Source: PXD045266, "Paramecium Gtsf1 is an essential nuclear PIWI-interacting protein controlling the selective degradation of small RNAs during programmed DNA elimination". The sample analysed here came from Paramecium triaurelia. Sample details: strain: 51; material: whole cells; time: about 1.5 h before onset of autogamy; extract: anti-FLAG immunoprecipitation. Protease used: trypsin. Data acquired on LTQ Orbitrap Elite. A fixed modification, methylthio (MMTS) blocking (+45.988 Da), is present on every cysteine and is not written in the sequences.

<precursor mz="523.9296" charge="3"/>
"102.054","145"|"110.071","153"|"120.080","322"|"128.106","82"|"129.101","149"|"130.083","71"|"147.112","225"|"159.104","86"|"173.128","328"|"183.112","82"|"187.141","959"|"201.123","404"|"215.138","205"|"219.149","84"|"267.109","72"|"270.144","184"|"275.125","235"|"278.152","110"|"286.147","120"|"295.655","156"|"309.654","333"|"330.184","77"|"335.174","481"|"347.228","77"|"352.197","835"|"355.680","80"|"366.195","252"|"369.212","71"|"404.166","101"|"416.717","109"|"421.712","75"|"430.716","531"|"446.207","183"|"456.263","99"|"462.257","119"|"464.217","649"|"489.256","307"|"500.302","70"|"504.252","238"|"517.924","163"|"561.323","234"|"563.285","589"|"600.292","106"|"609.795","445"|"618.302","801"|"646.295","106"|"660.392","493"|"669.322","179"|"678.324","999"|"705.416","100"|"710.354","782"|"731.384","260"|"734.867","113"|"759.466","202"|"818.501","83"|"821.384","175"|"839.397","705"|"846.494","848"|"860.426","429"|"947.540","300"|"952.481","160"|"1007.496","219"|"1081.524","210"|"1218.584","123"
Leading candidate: TLHHEIEFVEGMK
Estimated confidence: near certain
Not ruled out: none close
Modifications: none | Formula: C70H108N18O21S | Calculated mass: 1568.7657 Da | Matched intensity: 69% | Cleavages seen: 12 of 12 | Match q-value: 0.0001 | Precursor neutral mass: 1568.767 Da | Residues whose order the peaks leave open: none
Assignments:
"102.054","145" <imm. E>|"110.071","153" <imm. H>|"120.080","322" <imm. F>|"128.106","82" <n/a>|"129.101","149" <y1-H2O+>|"130.083","71" <n/a>|"147.112","225" <y1+>|"159.104","86" <n/a>|"173.128","328" <n/a>|"183.112","82" <n/a>|"187.141","959" <n/a>|"201.123","404" <n/a>|"215.138","205" <b2+>|"219.149","84" <n/a>|"267.109","72" <int(HE)>|"270.144","184" <n/a>|"275.125","235" <int(HH)>|"278.152","110" <y2+>|"286.147","120" <n/a>|"295.655","156" <n/a>|"309.654","333" <b5++>|"330.184","77" <n/a>|"335.174","481" <y3+>|"347.228","77" <n/a>|"352.197","835" <b3+>|"355.680","80" <y6++>|"366.195","252" <b6++>|"369.212","71" <n/a>|"404.166","101" <int(HHE)>|"416.717","109" <n/a>|"421.712","75" <b7-H2O++>|"430.716","531" <b7++>|"446.207","183" <y4-H2O+>|"456.263","99" <n/a>|"462.257","119" <n/a>|"464.217","649" <y4+>|"489.256","307" <b4+>|"500.302","70" <n/a>|"504.252","238" <b8++>|"517.924","163" <prec-H2O+++>|"561.323","234" <n/a>|"563.285","589" <y5+>|"600.292","106" <b5-H2O+>|"609.795","445" <y10++>|"618.302","801" <b5+>|"646.295","106" <n/a>|"660.392","493" <n/a>|"669.322","179" <y11-H2O++>|"678.324","999" <y11++>|"705.416","100" <n/a>|"710.354","782" <y6+>|"731.384","260" <b6+>|"734.867","113" <y12++>|"759.466","202" <n/a>|"818.501","83" <n/a>|"821.384","175" <y7-H2O+>|"839.397","705" <y7+>|"846.494","848" <n/a>|"860.426","429" <b7+>|"947.540","300" <n/a>|"952.481","160" <y8+>|"1007.496","219" <b8+>|"1081.524","210" <y9+>|"1218.584","123" <y10+>